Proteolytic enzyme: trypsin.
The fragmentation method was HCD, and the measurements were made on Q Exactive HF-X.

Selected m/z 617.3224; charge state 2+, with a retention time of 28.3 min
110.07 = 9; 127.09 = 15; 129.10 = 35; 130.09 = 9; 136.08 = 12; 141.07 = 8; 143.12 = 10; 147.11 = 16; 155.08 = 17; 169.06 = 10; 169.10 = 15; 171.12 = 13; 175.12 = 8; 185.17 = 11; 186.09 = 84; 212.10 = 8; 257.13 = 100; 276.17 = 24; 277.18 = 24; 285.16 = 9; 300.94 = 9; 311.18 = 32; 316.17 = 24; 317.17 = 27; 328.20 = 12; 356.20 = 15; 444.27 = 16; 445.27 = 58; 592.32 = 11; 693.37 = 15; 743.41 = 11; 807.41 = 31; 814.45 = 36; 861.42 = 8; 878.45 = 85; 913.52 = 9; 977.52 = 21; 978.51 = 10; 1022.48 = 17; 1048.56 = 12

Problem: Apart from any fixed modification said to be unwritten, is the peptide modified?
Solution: Yes, it is modified: oxidation on M8.

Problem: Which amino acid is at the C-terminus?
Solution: K, lysine.

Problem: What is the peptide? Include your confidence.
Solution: ANAVANTM(ox)GQIK - very high

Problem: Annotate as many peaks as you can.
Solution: 147.11 = y(1) | 592.32 = y(5) | 693.37 = y(6) | 807.41 = y(7) | 878.45 = y(8) | 977.52 = y(9) | 1048.56 = y(10) | 186.09 = b(2) | 257.13 = b(3) | 356.20 = b(4) | 129.10 = y(1)-H2O | 130.09 = y(1)-NH3 | 743.41 = y(7)-CH4SO | 814.45 = y(8)-CH4SO | 861.42 = y(8)-NH3 | 913.52 = y(9)-CH4SO | 169.06 = b(2)-NH3 | 328.20 = a(4) | 143.12 = internal AV-CO | 171.12 = internal AV | 285.16 = internal NAV

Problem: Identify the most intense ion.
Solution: m/z 257.13 corresponds to b(3), i.e. the first 3 residues (ANA), charge 1+.

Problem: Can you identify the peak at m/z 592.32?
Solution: The peak at m/z 592.32 comes from y(5), that is, the last 5 residues (MGQIK), charge 1+.

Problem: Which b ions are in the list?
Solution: b2, b3 and b4.

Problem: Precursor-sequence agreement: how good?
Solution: +9.7 ppm, based on a calculated m/z of 617.3164.